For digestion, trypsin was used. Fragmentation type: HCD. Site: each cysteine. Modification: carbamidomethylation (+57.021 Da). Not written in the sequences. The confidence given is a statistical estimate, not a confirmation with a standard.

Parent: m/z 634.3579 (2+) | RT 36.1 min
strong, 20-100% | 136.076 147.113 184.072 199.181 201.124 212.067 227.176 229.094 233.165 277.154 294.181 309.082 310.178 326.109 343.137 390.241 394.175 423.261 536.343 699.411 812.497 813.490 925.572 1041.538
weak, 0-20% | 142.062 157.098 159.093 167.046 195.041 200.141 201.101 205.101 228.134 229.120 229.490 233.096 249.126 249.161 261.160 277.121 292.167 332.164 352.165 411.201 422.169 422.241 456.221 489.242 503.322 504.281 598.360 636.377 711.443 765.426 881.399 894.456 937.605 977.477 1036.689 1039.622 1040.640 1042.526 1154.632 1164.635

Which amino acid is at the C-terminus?
The residue is lysine (K).

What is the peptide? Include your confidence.
NNNIIYLLYK
Chance of being right: 99%

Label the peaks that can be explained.
147.113 [y1], 310.178 [y2], 423.261 [y3], 536.343 [y4], 699.411 [y5], 812.497 [y6], 925.572 [y7], 1039.622 [y8], 229.094 [b2], 343.137 [b3], 456.221 [b4], 292.167 [y2-H2O], 212.067 [b2-NH3], 326.109 [b3-NH3], 201.101 [a2], 199.181 [int(II-CO)], 200.141 [int(NI-CO)], 227.176 [int(II)], 228.134 [int(NI)], 249.161 [int(IY-CO)], 277.154 [int(IY)], 390.241 [int(IIY)], 503.322 [int(IIYL)], 504.281 [int(NIIY)], 136.076 [imm Y]

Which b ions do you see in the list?
b2, b3 and b4.

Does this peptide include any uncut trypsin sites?
There are none.

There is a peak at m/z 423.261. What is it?
At m/z 423.261 the ion is y3, which denotes the last 3 residues (LYK), charge 1+.

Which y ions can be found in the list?
y1, y2, y3, y4, y5, y6, y7 and y8.